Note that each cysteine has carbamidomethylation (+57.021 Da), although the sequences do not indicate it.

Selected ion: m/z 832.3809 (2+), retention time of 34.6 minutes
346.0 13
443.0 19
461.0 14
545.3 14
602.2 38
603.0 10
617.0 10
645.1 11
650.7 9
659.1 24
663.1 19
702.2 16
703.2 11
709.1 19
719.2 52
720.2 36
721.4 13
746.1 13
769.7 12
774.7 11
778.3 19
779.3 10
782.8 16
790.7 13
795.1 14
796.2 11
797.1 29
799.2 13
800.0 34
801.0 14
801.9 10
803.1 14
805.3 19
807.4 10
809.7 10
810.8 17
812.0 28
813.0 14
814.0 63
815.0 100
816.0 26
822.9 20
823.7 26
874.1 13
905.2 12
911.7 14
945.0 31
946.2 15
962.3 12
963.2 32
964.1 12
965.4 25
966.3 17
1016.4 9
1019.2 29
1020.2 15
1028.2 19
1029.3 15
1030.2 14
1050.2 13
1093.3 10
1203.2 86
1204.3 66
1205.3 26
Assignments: y4+ at 346.0, b5-H2O+ at 443.0, b5+ at 461.0, y13++ at 602.2, a7+ at 617.0, b7+ at 645.1, y14++ at 659.1, y7-NH3+ or b8+ at 702.2, y7+ at 719.2, y16++ at 746.1, y17++ at 774.7, b10-H2O+ at 812.0, y9+ at 905.2, b11+ at 945.0, b11+ iso1 at 946.2, y10+ at 962.3, y11+ at 1019.2, y11+ iso1 at 1020.2, y13+ at 1203.2, y13+ iso1 at 1204.3
Call: DGSSNPSGGADPLYAGAK 99%
Elemental formula: C69H106N20O28; Calculated mass: 1662.7485 Da; Precursor mass error: -0.8 ppm; Intensity explained: 37%; Bonds covered: 9 of 17; Stretches of unproven order: P6-S7, A10-D11, P12-Y14, A15-K18

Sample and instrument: Digestion of the proteins employed trypsin. Fragmented using CID. Low-resolution MS/MS; allow 0.5 m/z on fragment masses.